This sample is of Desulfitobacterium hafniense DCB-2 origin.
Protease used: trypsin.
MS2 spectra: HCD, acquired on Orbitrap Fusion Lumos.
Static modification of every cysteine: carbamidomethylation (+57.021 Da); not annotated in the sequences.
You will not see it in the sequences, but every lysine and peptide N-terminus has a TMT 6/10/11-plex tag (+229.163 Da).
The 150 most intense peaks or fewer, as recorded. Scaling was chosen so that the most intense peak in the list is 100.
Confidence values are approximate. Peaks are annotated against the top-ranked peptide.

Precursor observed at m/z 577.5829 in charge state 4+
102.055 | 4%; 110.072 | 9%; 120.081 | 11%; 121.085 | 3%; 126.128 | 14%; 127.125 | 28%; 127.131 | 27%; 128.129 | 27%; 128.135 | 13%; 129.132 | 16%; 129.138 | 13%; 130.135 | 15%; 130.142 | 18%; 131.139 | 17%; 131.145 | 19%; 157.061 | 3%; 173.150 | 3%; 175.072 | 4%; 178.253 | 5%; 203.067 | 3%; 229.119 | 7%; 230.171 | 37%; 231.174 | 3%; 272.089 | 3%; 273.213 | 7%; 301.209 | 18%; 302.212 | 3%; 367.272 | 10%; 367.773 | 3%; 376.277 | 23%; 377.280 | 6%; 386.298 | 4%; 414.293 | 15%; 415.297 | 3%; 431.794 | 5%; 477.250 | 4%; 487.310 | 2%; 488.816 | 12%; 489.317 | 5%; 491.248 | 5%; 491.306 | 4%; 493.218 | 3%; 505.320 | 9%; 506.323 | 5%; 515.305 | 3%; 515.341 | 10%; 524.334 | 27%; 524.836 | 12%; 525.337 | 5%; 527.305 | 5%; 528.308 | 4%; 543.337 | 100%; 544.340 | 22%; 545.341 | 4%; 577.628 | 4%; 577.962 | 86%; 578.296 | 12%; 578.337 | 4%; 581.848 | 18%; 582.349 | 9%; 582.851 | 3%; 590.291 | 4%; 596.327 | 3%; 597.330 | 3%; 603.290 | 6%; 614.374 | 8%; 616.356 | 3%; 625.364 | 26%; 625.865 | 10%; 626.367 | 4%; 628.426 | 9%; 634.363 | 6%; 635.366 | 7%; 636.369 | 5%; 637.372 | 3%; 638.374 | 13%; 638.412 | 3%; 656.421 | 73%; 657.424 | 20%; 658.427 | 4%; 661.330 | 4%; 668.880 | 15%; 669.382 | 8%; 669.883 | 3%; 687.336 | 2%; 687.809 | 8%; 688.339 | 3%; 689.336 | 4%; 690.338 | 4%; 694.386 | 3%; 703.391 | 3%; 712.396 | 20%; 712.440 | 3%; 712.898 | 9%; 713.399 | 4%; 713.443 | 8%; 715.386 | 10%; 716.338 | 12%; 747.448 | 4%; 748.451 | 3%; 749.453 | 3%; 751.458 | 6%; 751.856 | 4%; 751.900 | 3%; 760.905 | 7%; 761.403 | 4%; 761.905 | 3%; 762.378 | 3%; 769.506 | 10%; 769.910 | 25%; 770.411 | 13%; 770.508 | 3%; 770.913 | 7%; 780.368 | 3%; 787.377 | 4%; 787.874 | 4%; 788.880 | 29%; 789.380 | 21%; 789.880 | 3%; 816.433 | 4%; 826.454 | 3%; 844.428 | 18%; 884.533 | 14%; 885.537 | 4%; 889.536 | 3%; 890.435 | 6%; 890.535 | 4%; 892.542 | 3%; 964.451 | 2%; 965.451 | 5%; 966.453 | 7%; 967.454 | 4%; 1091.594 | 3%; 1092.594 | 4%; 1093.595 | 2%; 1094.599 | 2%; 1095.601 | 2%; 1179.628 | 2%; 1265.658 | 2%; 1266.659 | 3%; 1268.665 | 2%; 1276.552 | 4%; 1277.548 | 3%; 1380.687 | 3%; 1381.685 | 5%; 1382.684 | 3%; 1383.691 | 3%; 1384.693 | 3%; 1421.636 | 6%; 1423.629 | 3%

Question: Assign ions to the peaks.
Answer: 376.28 y1 | 367.27 y2^2 | 431.79 y3^2 | 488.82 y4^2 | 524.33 y5^2 | 581.85 y6^2 | 625.36 y7^2 | 668.88 y8^2 | 712.40 y9^2 | 769.91 y10^2 | 826.45 y11^2 | 301.21 b1 | 414.29 b2 | 543.34 b3 | 656.42 b4 | 769.51 b5 | 884.53 b6 | 616.36 y7-18^2 | 703.39 y9-18^2 | 760.91 y10-18^2 | 638.41 b4-18 | 273.21 a1 | 386.30 a2 | 515.34 a3 | 628.43 a4 | 157.06 int SS-18 | 175.07 int SS | 203.07 int DS | 229.12 int LD | 487.31 int EK | 102.06 imm. E | 230.17 intact tag | 126.13 reporter | 127.13 reporter | 127.13 reporter | 128.13 reporter | 128.14 reporter | 129.13 reporter | 129.14 reporter | 130.14 reporter | 130.14 reporter | 131.14 reporter | 131.15 reporter | 231.17 intact tag 13C | 302.21 b1 13C | 367.77 y2^2 13C | 377.28 y1 13C | 415.30 b2 13C | 489.32 y4^2 13C | 524.84 y5^2 13C | 525.34 y5^2 13C2 | 544.34 b3 13C | 545.34 b3 13C2 | 582.35 y6^2 13C | 582.85 y6^2 13C2 | 625.87 y7^2 13C | 626.37 y7^2 13C2 | 657.42 b4 13C | 658.43 b4 13C2 | 669.38 y8^2 13C | 669.88 y8^2 13C2 | 712.90 y9^2 13C | 713.40 y9^2 13C2 | 761.40 y10-18^2 13C | 761.91 y10-18^2 13C2 | 770.41 y10^2 13C | 770.51 b5 13C | 770.91 y10^2 13C2 | 885.54 b6 13C

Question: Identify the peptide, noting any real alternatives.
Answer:
  AIEILDSSSDANEKK, 99%

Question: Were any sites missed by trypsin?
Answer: No cut occurred after K14, so the count is 1.

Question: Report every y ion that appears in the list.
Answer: y1, y2, y3, y4, y5, y6, y7, y8, y9, y10 and y11.